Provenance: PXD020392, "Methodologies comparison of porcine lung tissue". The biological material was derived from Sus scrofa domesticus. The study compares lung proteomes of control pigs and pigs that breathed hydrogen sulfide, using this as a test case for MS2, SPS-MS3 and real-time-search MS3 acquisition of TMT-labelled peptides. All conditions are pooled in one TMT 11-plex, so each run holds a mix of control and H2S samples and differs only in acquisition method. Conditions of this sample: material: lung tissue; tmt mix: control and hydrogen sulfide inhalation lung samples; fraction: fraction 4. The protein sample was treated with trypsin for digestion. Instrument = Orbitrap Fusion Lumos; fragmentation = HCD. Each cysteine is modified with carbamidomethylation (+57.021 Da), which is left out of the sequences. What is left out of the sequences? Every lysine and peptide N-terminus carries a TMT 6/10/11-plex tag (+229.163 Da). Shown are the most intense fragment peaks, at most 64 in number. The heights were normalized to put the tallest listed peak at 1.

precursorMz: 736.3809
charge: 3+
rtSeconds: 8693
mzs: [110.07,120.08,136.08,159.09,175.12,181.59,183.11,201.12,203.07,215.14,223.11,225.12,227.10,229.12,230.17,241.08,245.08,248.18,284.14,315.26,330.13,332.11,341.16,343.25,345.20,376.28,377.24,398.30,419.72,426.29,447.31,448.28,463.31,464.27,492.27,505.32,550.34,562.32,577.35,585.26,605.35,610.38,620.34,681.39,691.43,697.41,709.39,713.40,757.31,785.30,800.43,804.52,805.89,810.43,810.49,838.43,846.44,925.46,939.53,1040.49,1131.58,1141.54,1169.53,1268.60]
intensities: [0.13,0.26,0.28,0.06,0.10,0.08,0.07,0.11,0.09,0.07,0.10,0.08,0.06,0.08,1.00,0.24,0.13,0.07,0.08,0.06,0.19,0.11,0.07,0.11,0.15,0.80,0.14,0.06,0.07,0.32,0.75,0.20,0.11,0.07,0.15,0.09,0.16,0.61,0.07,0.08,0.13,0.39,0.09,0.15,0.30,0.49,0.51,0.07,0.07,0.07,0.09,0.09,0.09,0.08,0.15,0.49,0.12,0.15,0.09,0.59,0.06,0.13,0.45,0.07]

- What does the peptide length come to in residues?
  15 residues in total.

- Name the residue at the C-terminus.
  K = lysine.

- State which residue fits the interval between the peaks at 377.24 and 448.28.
  The difference is 71.04, which corresponds to alanine (A), residue mass 71.04.

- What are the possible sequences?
  FANFESDEVELSYAK
Probability correct: 99%

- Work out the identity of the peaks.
  120.08 (imm F), 136.08 (imm Y), 183.11 (int LS-18), 201.12 (int LS), 203.07 (int SD), 229.12 (int EV), 230.17 (whole tag), 245.08 (int DE), 332.11 (int ESD), 376.28 (y1), 377.24 (b1), 447.31 (y2), 448.28 (b2), 562.32 (b3), 610.38 (y3), 681.39 (a4), 697.41 (y4), 709.39 (b4), 810.43 (a5), 810.49 (y5), 838.43 (b5), 925.46 (b6), 939.53 (y6), 1040.49 (b7), 1141.54 (a8), 1169.53 (b8), 1268.60 (b9)

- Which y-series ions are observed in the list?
  y1, y2, y3, y4, y5 and y6.

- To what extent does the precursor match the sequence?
  Calculated m/z: 736.3806; error: +0.4 ppm.